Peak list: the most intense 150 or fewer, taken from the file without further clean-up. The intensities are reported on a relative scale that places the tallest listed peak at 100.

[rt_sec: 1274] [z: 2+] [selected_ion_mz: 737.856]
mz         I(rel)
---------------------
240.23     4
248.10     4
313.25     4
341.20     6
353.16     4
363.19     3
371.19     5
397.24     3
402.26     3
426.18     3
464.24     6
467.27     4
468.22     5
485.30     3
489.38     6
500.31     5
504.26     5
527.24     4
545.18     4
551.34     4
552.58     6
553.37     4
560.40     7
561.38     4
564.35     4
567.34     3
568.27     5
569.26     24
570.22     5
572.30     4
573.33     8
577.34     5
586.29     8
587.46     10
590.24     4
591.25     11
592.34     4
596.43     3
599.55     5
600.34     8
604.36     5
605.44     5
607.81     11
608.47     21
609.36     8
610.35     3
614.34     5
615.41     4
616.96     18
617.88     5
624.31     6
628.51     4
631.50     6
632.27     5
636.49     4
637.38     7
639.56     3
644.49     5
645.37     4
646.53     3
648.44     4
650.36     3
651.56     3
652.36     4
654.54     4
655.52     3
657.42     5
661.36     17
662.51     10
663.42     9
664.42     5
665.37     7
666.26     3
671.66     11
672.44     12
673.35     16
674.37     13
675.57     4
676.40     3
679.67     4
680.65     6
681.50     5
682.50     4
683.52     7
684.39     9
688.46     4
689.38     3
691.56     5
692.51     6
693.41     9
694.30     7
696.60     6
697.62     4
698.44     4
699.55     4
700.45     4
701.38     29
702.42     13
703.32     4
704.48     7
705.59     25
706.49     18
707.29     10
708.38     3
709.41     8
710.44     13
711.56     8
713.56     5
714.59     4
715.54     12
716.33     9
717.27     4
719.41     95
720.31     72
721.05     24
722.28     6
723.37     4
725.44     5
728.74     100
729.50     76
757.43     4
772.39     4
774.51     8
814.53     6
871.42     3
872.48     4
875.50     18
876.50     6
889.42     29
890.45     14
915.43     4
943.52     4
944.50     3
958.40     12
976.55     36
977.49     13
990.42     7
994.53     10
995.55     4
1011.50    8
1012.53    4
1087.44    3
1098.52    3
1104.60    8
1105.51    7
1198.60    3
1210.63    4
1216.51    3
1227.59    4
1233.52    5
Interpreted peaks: 728.74 p-18^2+, 889.42 y8, 569.26 b5-17, 608.47 y11-18^2+, 890.45 y8 isotope, 994.53 b9-17, 1011.50 b9, 586.29 b5, 990.42 y9, 464.24 y4, 1233.52 y11, 570.22 b5-17 isotope, 568.27 b5-18, 577.34 y5, 468.22 b4-17, 1227.59 b11, 995.55 b9-17 isotope, 1012.53 b9 isotope, 467.27 b4-18, 248.10 y2, 1210.63 b11-17, 1098.52 b10, 1087.44 y10-18, 485.30 b4, 871.42 y8-18
Candidate: QLQDTPSKISEDN, probability 99%
Modifications: none
Elemental formula: C60H99N17O26
Cleavages seen: 7 of 12
Order not fixed by the main ion series: Q1-L2, Q3-D4, P6-K8, D12-N13

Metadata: Conditions of this sample: run type: standard; material: synthetic tryptic peptide pool. Instrument = Orbitrap Fusion ETD; fragmentation = CID. Fragment tolerance: 0.5 m/z. These are synthetic peptides, not a digest.